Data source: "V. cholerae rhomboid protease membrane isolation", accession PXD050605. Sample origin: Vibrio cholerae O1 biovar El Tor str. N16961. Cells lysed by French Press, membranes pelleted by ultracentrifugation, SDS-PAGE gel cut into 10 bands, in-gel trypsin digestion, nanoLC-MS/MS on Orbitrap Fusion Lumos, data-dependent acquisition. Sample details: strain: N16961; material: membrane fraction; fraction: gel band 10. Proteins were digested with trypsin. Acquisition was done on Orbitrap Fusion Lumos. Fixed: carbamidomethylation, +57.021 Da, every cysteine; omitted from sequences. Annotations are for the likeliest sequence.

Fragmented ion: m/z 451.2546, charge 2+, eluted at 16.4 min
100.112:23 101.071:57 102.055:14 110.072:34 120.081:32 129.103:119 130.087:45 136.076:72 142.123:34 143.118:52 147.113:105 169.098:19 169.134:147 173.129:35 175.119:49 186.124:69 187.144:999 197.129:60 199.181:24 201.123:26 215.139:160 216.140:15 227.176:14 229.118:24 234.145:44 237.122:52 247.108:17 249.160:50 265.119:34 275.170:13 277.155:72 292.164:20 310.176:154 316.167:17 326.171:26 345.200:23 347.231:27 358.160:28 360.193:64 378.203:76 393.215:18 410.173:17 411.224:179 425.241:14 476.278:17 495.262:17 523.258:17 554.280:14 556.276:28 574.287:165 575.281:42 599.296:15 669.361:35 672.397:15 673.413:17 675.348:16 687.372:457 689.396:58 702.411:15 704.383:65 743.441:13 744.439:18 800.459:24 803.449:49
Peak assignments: 147.11 y1+, 310.18 y2+, 411.22 y3+, 574.29 y4+, 687.37 y5+, 800.46 y6+, 215.14 b2+, 129.10 y1-H2O+, 130.09 y1-NH3+, 292.16 y2-H2O+, 393.22 y3-H2O+, 556.28 y4-H2O+, 669.36 y5-H2O+, 197.13 b2-H2O+, 187.14 a2+, 199.18 internal II-CO, 227.18 internal II, 237.12 internal YT-CO, 247.11 internal YT-H2O, 249.16 internal IY-CO, 265.12 internal YT, 277.16 internal IY, 360.19 internal IYT-H2O, 378.20 internal IYT, 136.08 imm(Y), 216.14 b2+ iso1
Putative IDs: {"TIIYTYK": "99%"}
Modified residues: none
Molecular formula: C44H68N8O12
Calculated monoisotopic mass: 900.4957 Da
Mass error: -1.1 ppm
Bond coverage: 6 of 6
Source protein: DUF2960 domain-containing protein (VC_1531, Q9KRV3)
Protein positions: 4-10
Species: Vibrio cholerae